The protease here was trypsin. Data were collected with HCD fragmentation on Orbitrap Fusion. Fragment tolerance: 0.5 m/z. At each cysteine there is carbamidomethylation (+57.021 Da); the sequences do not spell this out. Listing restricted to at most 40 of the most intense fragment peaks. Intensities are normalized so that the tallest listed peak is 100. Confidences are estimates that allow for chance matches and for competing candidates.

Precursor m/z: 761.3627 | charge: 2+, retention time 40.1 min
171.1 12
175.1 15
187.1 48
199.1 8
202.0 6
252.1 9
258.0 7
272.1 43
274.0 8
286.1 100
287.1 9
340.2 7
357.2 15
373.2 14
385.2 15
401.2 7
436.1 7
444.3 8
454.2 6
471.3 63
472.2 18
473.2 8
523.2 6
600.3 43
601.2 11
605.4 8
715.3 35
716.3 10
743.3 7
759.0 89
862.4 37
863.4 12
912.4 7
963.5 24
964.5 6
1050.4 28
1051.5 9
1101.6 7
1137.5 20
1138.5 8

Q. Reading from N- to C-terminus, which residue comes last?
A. Arginine, symbol R.

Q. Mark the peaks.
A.
ion	m/z
y1 +R	175.1
y4 +PAQ	471.3
y5 +E	600.3
y6 +D	715.3
y7 +F	862.4
y8 +T	963.5
y9 +S	1050.4
y10 +S	1137.5
b2 +GE	187.1
b3 +V	286.1
b4 +V	385.2
b5 +S	472.2
b10	1051.5
a3	258.0
a5	444.3
y3-NH3 or a4	357.2
y5 M+1	601.2
y6 M+1	716.3
y7 M+1	863.4
y8 M+1	964.5
y10 M+1	1138.5

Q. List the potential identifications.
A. GEVVSSTFDEPAQR - confident, 99%

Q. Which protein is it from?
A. Transcription termination factor Rho (rho, A0A147IUQ9, Sphingomonas sanguinis), residues 225 to 238.

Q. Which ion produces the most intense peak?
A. mz=286.1; ion=b3; description=the first 3 residues (GEV), charge 1+

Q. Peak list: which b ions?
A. b2, b3, b4, b5 and b10.